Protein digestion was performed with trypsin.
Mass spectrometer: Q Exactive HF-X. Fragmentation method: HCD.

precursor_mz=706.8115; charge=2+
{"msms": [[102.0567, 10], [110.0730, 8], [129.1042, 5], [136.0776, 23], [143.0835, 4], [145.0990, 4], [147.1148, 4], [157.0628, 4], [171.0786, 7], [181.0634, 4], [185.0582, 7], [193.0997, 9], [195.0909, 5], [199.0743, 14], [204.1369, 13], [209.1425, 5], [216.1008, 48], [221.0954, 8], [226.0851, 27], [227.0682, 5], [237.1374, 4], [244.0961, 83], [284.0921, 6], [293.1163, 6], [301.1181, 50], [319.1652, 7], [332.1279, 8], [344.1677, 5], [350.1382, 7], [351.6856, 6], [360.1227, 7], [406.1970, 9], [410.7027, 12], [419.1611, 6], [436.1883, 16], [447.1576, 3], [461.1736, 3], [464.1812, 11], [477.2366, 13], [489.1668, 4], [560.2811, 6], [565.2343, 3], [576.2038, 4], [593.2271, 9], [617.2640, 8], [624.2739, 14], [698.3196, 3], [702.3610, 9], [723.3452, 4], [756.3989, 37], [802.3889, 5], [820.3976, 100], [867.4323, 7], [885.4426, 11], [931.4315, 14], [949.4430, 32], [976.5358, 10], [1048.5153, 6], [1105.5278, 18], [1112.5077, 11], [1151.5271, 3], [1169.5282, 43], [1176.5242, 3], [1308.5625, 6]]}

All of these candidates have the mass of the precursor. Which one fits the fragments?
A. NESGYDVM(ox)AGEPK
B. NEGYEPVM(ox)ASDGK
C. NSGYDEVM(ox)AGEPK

Option: B; peptide: NEGYEPVM(ox)ASDGK.

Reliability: very high
Assigned peaks: {"E immonium": 102.0567, "y1-H2O": 129.1042, "Y immonium": 136.0776, "y1": 147.1148, "internal GY-CO": 193.0997, "y2": 204.1369, "a2": 216.1008, "internal GY": 221.0954, "b2-H2O": 226.0851, "b2-NH3": 227.0682, "b2": 244.0961, "b3-NH3": 284.0921, "internal YE": 293.1163, "b3": 301.1181, "y3": 319.1652, "internal EGY-H2O": 332.1279, "internal PVM(ox)": 344.1677, "internal EGY": 350.1382, "y4": 406.1970, "y8^2+": 410.7027, "a4": 436.1883, "b4-NH3": 447.1576, "b4": 464.1812, "y5": 477.2366, "a5": 565.2343, "b5-NH3": 576.2038, "b5": 593.2271, "internal PVM(ox)ASD": 617.2640, "y6": 624.2739, "y7": 723.3452, "y8-CH4SO": 756.3989, "y8-H2O": 802.3889, "y8": 820.3976, "y9-CH4SO": 885.4426, "y9-H2O": 931.4315, "y9": 949.4430, "y10-CH4SO": 1048.5153, "y11-CH4SO": 1105.5278, "y10": 1112.5077, "y11-H2O": 1151.5271, "y11": 1169.5282}